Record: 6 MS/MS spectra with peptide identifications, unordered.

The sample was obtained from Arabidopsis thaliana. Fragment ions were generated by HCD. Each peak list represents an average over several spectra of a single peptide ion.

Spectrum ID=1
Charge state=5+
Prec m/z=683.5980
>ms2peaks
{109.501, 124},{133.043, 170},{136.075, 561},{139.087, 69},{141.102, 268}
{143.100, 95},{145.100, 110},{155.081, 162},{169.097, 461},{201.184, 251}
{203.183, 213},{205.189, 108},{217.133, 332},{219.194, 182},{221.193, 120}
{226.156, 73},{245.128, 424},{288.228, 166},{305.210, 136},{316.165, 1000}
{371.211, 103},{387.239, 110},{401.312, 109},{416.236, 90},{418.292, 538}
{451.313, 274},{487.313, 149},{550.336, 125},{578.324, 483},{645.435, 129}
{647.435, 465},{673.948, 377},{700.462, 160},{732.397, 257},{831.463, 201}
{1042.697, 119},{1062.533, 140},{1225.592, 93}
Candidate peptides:
1. (itraq8)-LC(cam)PGVC(cam)AYPFAVPAFIPGLK(itraq8)PVK(itraq8) (probable, 90%)
Elemental formula: C141[13C]21H257N36[15N]3O36S2; Theoretical neutral mass: 3412.9535 Da; Protein match: Protein EXORDIUM-like 3 (EXL3, Q9FHM9); Order not fixed by the main ion series: P3-G4, C6-A7, P9-I16, P17-K20, P21-V22
Fragment assignments:
316.165	internal-PFA
136.075	immonium Y
418.292	b1+
578.324	b2+
647.435	y3+
169.097	internal-PA
245.128	internal-PF
673.948	y7++
217.133	internal-PF-CO
451.313	y1+
141.102	internal-PA-CO
732.397	b4+
831.463	b5+
133.043	immonium C(cam)
155.081	internal-PG
700.462	internal-PGLK(itraq8)
1062.533	b7+
305.210	tag ion
1225.592	b8+

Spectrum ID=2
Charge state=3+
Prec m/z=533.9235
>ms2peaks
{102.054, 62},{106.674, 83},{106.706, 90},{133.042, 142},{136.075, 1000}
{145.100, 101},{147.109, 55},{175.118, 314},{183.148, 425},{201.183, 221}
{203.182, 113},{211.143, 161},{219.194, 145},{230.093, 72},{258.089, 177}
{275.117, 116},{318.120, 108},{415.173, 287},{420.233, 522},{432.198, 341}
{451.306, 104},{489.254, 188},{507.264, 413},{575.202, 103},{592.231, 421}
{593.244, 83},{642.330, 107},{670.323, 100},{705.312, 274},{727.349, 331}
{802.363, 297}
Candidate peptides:
1. (itraq8)-DSYGAPLC(cam)PC(cam)R (confident, 99%)
Elemental formula: C60[13C]7H106N19[15N]O21S2; Theoretical neutral mass: 1598.7488 Da; Protein match: Ferredoxin-thioredoxin reductase catalytic chain, chloroplastic (FTRC, Q9SJ89); Order not fixed by the main ion series: P9-C10
Fragment assignments:
136.075	immonium Y
420.233	b1+
183.148	internal-PL-CO
592.231	y4+
507.264	b2+
432.198	y3+
727.349	b4+
175.118	y1+
802.363	y6+
415.173	y3-NH3+
705.312	y5+
489.254	b2-H2O+
258.089	internal-C(cam)P
211.143	internal-PL
133.042	immonium C(cam)
318.120	y2-NH3+
642.330	a3+
575.202	y4-NH3+
670.323	b3+
593.244	y4+ isotope
230.093	internal-C(cam)P-CO

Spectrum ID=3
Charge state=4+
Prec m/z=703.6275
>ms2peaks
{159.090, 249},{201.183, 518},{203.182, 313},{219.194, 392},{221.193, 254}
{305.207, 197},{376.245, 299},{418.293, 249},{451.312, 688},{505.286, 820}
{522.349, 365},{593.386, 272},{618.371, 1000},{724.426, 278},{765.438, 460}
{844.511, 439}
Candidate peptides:
1. (itraq8)-AELFTSSIGGLSMNDFIMAAK(itraq8) (probable, 90%)
Elemental formula: C111[13C]14H203N29[15N]2O37S2; Theoretical neutral mass: 2810.4808 Da; Protein match: Probable pterin-4-alpha-carbinolamine dehydratase, chloroplastic (ATP1, Q9LU63); Order not fixed by the main ion series: T5-I17
Fragment assignments:
618.371	b3+
505.286	b2+
451.312	y1+
765.438	b4+
522.349	y2+
376.245	b1+
724.426	y4+
593.386	y3+
305.207	tag ion

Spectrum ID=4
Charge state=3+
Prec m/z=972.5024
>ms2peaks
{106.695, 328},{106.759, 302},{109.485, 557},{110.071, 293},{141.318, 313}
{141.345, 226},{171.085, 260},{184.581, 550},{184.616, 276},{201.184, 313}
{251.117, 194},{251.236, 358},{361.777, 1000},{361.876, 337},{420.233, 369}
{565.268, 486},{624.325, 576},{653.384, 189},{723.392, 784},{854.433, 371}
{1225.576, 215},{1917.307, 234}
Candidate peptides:
1. (itraq8)-DGFVMGEGAGVLVMESLEHAMK(itraq8) (probable, 90%)
Elemental formula: C113[13C]14H207N31[15N]2O38S3; Theoretical neutral mass: 2914.4852 Da; Protein match: 3-oxoacyl-[acyl-carrier-protein] synthase I, chloroplastic (KAS1, P52410); Order not fixed by the main ion series: G2-F3, G6-G10, V11-H19, A20-K22
Fragment assignments:
723.392	b4+
624.325	b3+
854.433	b5+
420.233	b1+
110.071	immonium H
1225.576	b10+
653.384	y3+

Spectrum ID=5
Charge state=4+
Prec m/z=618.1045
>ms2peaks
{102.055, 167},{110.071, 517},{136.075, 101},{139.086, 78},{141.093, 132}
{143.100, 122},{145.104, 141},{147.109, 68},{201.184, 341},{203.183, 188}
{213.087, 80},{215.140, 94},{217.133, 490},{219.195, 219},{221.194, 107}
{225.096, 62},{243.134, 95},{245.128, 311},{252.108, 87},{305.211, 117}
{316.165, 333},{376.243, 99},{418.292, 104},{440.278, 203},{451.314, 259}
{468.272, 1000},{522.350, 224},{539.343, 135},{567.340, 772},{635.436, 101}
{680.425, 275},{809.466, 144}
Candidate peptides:
1. (itraq8)-YVLETPFALTGSHNLAK(itraq8) (probable, 90%)
Elemental formula: C100[13C]14H181N27[15N]2O31; Theoretical neutral mass: 2468.3889 Da; Protein match: PsbP domain-containing protein 6, chloroplastic (PPD6, Q9LXX5); Order not fixed by the main ion series: T5-N14
Fragment assignments:
468.272	b1+
567.340	b2+
110.071	immonium H
217.133	internal-PF-CO
316.165	internal-PFA
245.128	internal-PF
680.425	b3+
451.314	y1+
522.350	y2+
440.278	a1+
102.055	immonium E
809.466	b4+
539.343	a2+
305.211	tag ion
136.075	immonium Y
635.436	y3+
243.134	internal-LE
215.140	internal-LT
252.108	internal-HN
225.096	internal-SH

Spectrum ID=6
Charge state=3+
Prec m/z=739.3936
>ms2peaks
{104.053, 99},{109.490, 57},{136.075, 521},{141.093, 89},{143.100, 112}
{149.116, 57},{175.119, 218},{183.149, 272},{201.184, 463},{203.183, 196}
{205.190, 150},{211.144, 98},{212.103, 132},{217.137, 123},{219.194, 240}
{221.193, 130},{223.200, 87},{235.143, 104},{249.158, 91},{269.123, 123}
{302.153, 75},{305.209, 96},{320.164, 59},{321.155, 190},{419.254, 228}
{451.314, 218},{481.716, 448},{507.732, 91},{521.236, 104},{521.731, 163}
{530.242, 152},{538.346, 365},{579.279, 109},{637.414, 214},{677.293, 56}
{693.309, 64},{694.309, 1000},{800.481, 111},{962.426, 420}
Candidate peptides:
1. (itraq8)-NC(cam)DPNGPLMLYVSK(itraq8) (confident, 99%)
Elemental formula: C83[13C]14H158N24[15N]2O28S2; Theoretical neutral mass: 2215.1591 Da; Protein match: Elongation factor 2 (LOS1, Q9ASR1); Order not fixed by the main ion series: P4-G6, P7-L10
Fragment assignments:
694.309	b3+
136.075	immonium Y
962.426	b6+
538.346	y2+
183.149	internal-PL-CO
419.254	b1+
451.314	y1+
637.414	y3+
212.103	internal-PN
269.123	internal-PNG
800.481	y4+
579.279	b2+
104.053	immonium M
211.144	internal-PL
305.209	tag ion
677.293	b3-NH3+